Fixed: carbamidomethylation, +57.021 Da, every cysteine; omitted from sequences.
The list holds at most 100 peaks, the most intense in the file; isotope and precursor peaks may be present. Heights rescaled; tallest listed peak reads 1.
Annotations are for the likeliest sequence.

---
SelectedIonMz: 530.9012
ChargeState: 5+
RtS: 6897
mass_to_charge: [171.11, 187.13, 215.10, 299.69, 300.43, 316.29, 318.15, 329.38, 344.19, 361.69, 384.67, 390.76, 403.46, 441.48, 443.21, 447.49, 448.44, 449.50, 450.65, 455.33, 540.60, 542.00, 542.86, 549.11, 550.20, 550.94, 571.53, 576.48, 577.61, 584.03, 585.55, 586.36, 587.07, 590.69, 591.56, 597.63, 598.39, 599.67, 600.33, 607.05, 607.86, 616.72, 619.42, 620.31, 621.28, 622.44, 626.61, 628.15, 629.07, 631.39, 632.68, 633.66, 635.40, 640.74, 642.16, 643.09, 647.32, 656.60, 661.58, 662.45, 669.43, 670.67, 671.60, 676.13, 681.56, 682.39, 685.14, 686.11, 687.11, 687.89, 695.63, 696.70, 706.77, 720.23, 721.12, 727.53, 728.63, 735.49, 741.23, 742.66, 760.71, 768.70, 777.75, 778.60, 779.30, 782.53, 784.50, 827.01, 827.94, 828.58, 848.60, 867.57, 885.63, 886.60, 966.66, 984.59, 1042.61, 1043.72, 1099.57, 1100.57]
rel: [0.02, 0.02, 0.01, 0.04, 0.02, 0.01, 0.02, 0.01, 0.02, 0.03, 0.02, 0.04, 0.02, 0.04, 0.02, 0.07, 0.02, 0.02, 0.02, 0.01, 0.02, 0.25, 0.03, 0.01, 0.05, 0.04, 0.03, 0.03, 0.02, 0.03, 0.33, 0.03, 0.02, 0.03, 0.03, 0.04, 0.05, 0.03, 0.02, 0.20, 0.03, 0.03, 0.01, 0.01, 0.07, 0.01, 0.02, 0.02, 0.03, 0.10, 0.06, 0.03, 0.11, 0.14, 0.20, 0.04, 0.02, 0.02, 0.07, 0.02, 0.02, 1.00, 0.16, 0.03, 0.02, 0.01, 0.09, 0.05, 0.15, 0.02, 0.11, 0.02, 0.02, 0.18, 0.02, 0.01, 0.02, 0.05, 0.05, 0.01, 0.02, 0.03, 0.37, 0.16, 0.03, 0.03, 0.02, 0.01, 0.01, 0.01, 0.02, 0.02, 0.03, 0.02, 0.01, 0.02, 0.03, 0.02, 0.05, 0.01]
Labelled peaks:
598.39 y5
735.49 y6 +H
542.00 y9^2 +PHI
642.16 y11^2 +LS
670.67 y12^2 +G
720.23 y13^2 +V
777.75 y14^2 +D
782.53 b7
607.05 b11^2
585.55 y16^3 or y10^2
685.14 b13^2 or b19^3
Putative IDs: {"IGFITHIDTVDVGLSPHIHPQILK": 0.99}
Molecular formula: C123H196N32O33
Calculated mass: 2649.4643 Da
Precursor mass error: +2.0 ppm
Matched intensity: 48%
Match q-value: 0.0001
Protein match: Peptidase T (B9G79_04755, A0A1Z3N649)
Location: 76-99

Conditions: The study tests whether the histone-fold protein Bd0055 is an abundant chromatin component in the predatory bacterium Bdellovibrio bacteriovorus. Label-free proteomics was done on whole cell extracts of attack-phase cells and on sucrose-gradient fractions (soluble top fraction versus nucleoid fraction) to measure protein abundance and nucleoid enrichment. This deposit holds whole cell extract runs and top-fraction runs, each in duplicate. Sample details: organism: Bdellovibrio bacteriovorus; material: cells; extract: sucrose gradient top fraction (soluble cytosolic proteins); method: LTQ Orbitrap Velos, CID, 120 min stepped gradient. The digest was prepared with trypsin. Fragmentation | CID. Fragment m/z values are accurate only to about 0.5.